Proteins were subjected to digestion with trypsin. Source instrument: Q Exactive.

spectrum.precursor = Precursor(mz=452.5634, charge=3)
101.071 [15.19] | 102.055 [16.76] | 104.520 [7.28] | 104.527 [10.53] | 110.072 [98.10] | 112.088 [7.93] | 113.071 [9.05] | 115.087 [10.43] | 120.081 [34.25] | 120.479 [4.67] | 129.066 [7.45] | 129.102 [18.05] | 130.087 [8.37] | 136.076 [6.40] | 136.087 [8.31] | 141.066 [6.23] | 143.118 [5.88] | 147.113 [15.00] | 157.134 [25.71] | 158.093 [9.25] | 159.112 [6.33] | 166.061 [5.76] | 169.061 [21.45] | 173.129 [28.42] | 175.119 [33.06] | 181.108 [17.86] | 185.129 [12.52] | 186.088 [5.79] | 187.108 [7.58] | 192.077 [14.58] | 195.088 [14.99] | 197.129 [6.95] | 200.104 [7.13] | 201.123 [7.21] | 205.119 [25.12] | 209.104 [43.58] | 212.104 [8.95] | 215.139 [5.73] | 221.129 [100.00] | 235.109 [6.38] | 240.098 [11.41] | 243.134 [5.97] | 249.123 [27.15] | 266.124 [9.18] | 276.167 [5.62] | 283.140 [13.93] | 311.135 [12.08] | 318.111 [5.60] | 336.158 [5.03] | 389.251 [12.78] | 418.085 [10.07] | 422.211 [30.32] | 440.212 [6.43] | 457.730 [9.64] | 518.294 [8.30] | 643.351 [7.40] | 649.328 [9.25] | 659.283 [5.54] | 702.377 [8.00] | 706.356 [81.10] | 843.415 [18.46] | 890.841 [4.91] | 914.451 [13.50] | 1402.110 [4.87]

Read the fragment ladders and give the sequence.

Precursor m/z = 452.5634, charge = 3+, neutral mass = 1354.668 Da.

Reading from the C-terminal end, the y series starts at water plus a proton (19.018):
y1 175.119: +156.101 = R
y2 276.167: +101.048 = T
y3 389.251: +113.084 = L/I
y4 518.294: +129.043 = E
y5 649.328: +131.034 = M
y6 706.356: +57.028 = G
y7 843.415: +137.059 = H
y8 914.451: +71.036 = A
Beyond the last y ion, up to the whole peptide (MH+): 441.22 = an unresolved gap

The steps fix (441.22 Da)AHGMELTR, where a mass stands for residues that they leave open. Mass does not tell L from I, so L stands for either.

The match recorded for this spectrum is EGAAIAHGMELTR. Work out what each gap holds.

441.22: EGAAI, 441.222 by calculation
Peptide mass: 1354.666 Da (calculated).

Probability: 99%
Peak assignments:
ion	m/z
a1	102.055
Imm-H	110.072
Imm-R-NH3	112.088
y1-NH3	158.093
b2-H2O	169.061
y1	175.119
GAA internal	200.104
b3-H2O	240.098
AHG internal	266.124
y2	276.167
b4-H2O	311.135
GME internal	318.111
y3	389.251
y7^2	422.211
y8^2	457.730
y4	518.294
y5	649.328
y6	706.356
y7	843.415
y8	914.451